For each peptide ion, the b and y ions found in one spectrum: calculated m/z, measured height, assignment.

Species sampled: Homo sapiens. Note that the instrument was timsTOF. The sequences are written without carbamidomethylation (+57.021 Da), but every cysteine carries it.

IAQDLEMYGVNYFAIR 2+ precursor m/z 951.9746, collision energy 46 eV
359.2401, int 84 (y3)
428.2140, int 64 (b4)
506.3085, int 41 (y4)
783.4148, int 100 (y6)
801.3811, int 100 (b7)
939.5047, int 77 (y8)
1021.4659, int 54 (b9)
1102.5680, int 72 (y9)
1120.5343, int 57 (b10)
1233.6085, int 42 (y10)
1475.7351, int 12 (y12)

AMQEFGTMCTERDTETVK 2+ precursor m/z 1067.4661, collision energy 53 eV
331.1435, int 81 (b3)
460.1860, int 73 (b4)
577.3192, int 20 (y5)
664.2759, int 60 (b6)
692.3461, int 57 (y6)
765.3236, int 56 (b7)
848.4472, int 100 (y7)
1078.5375, int 43 (y9)
1369.6086, int 52 (y11)

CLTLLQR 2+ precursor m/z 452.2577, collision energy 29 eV
274.1220, int 23 (b2)
303.1775, int 23 (y2)
375.1697, int 22 (b3)
416.2616, int 30 (y3)
529.3456, int 26 (y4)
630.3933, int 100 (y5)
743.4774, int 31 (y6)

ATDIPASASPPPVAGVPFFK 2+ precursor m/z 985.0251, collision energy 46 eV
288.1190, int 62 (b3)
401.2031, int 54 (b4)
498.2558, int 71 (b5)
538.3024, int 60 (y4)
569.2930, int 100 (b6)
727.3621, int 40 (b8)
814.3941, int 54 (b9)
864.4978, int 26 (y8)
911.4469, int 90 (b10)
1058.6033, int 52 (y10)
1155.6561, int 29 (y11)
1242.6881, int 37 (y12)
1313.7252, int 29 (y13)
1400.7573, int 41 (y14)
1431.7478, int 57 (b16)
1471.7944, int 20 (y15)

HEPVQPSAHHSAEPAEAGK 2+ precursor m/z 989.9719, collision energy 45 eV
572.3038, int 100 (y6)
772.3835, int 30 (y8)
859.4156, int 87 (y9)
1388.6553, int 51 (y14)
1504.6927, int 36 (b14)

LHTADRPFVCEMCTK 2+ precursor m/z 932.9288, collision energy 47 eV
408.1911, int 39 (y3)
538.2620, int 35 (b5)
539.2316, int 45 (y4)
694.3631, int 57 (b6)
828.3049, int 100 (y6)
1037.5527, int 77 (b9)
1457.6664, int 24 (b12)

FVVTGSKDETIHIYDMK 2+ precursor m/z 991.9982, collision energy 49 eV
247.1441, int 55 (b2)
346.2125, int 53 (b3)
393.1802, int 90 (y3)
556.2436, int 66 (y4)
669.3276, int 100 (y5)
719.4086, int 32 (b7)
806.3865, int 46 (y6)
834.4356, int 13 (b8)
919.4706, int 54 (y7)
1020.5183, int 28 (y8)
1149.5609, int 26 (y9)
1177.6100, int 7 (b11)
1264.5878, int 33 (y10)

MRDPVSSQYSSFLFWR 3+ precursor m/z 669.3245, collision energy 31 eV
387.1842, int 92 (b7++)
451.2134, int 75 (b8++)
471.7452, int 67 (y7++)
500.2286, int 60 (b4)
508.2667, int 63 (y3)
532.7451, int 80 (b9++)
599.2970, int 30 (b5)
621.3508, int 53 (y4)
686.3290, int 95 (b6)
768.4191, int 40 (y5)
855.4512, int 40 (y6)
901.4196, int 43 (b8)
916.4272, int 61 (b15++)
942.4832, int 100 (y7)
1064.4829, int 46 (b9)
1105.5465, int 37 (y8)

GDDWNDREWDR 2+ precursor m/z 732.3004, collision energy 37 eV
290.1459, int 100 (y2)
476.2252, int 81 (y3)
605.2678, int 41 (y4)
703.2318, int 36 (b6)
859.3329, int 21 (b7)
988.3755, int 42 (b8)
1289.4818, int 22 (b10)

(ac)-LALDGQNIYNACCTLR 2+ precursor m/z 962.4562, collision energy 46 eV
340.2231, int 60 (b3)
389.2507, int 58 (y3)
455.2500, int 67 (b4)
512.2715, int 53 (b5)
549.2814, int 47 (y4)
640.3301, int 47 (b6)
709.3120, int 53 (y5)
754.3730, int 100 (b7)
780.3491, int 44 (y6)
867.4570, int 36 (b8)
894.3920, int 82 (y7)
1030.5204, int 33 (b9)
1057.4553, int 91 (y8)
1170.5394, int 53 (y9)
1215.6005, int 48 (b11)
1284.5824, int 43 (y10)
1412.6410, int 33 (y11)
1584.6893, int 35 (y13)

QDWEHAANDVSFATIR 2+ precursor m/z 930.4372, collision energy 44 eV
430.1721, int 50 (b3)
460.2878, int 58 (y4)
559.2147, int 45 (b4)
694.3882, int 66 (y6)
696.2736, int 35 (b5)
767.3107, int 100 (b6)
793.4567, int 60 (y7)
908.4836, int 70 (y8)
952.3907, int 21 (b8)
1022.5266, int 27 (y9)
1067.4177, int 37 (b9)
1093.5636, int 63 (y10)
1164.6007, int 34 (y11)
1166.4861, int 56 (b10)
1301.6597, int 22 (y12)
1400.5865, int 41 (b12)

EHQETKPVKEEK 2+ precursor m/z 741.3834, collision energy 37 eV
267.1088, int 72 (b2)
395.1674, int 63 (b3)
524.2100, int 68 (b4)
533.2930, int 50 (y4)
729.4141, int 100 (y6)
857.5091, int 62 (y7)
1087.5994, int 50 (y9)
1215.6580, int 43 (y10)

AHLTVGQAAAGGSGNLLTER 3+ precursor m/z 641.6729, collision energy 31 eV
304.1616, int 17 (y2)
322.1874, int 38 (b3)
354.1954, int 69 (b7++)
389.7140, int 46 (b8++)
405.2092, int 41 (y3)
423.2350, int 100 (b4)
425.2325, int 99 (b9++)
517.7725, int 75 (b12++)
518.2933, int 33 (y4)
522.3035, int 32 (b5)
579.3250, int 48 (b6)
631.3774, int 46 (y5)
646.8207, int 21 (b15++)
701.3577, int 29 (y15++)
703.3628, int 65 (b16++)
707.3835, int 59 (b7)
745.4203, int 30 (y6)
778.4206, int 35 (b8)
802.4418, int 69 (y7)
849.4577, int 18 (b9)
889.4738, int 65 (y8)
920.4949, int 21 (b10)
946.4952, int 23 (y9)
1003.5167, int 67 (y10)
1074.5538, int 32 (y11)
1145.5909, int 58 (y12)